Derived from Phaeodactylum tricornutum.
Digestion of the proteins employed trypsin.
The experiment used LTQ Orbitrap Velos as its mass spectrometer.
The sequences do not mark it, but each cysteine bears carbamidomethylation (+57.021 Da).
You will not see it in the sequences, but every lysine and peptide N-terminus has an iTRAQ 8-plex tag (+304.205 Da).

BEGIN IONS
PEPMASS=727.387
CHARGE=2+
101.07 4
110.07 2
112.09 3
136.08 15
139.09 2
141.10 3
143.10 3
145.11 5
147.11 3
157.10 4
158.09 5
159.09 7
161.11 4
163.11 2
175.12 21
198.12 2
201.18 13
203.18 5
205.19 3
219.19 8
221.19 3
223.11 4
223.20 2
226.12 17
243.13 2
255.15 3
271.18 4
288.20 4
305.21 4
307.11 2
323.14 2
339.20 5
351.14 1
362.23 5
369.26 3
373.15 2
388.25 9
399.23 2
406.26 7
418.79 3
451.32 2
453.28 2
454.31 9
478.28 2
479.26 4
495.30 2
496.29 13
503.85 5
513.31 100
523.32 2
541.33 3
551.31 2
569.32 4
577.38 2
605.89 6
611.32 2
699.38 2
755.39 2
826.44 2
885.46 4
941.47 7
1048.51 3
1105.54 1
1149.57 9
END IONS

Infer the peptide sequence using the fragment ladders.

Precursor neutral mass is 1452.759 Da (m/z 727.387, charge state 2+).

y series, read from the C-terminus, starting from water plus a proton (19.018):
y1 175.12: +156.10 = R
y2 288.20: +113.08 = L/I
y4 513.31: +225.11 = tentatively P + Q, order unknown
y 699.38: +186.07 = tentatively W, or A + D, or E + G, order unknown
y 885.46: +186.08 = W
y 1048.51: +163.05 = Y
Taking the last y ion from MH+ leaves 405.26 = T with the terminal +304.21

Series: b; read from: N-terminus; start: a proton (1.007):
b1 406.26: +405.25 = T with the terminal +304.21
b2 569.32: +163.06 = Y
b3 755.39: +186.07 = W
b4 826.44: +71.05 = A
b5 941.47: +115.03 = D

Combined: TYWAD[gap 225.11]LR. These steps give only the mass of each gap. Read L as L or I.

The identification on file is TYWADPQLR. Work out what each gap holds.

225.11 = PQ (calculated 225.111)
The peptide's calculated mass is 1452.767 Da.

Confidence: almost certain
Fragment annotation:
101.07  imm(Q)
112.09  imm(R-17)
136.08  imm(Y)
158.09  y1-17
159.09  imm(W)
175.12  y1
198.12  PQ-28 internal
226.12  PQ internal
271.18  y2-17
288.20  y2
305.21  intact tag
339.20  PQL internal
373.15  WAD internal
399.23  y3-17
406.26  b1
495.30  y4-18
496.29  y4-17
513.31  y4
541.33  a2
551.31  b2-18
569.32  b2
611.32  y5-17
699.38  y6
755.39  b3
826.44  b4
885.46  y7
941.47  b5
1048.51  y8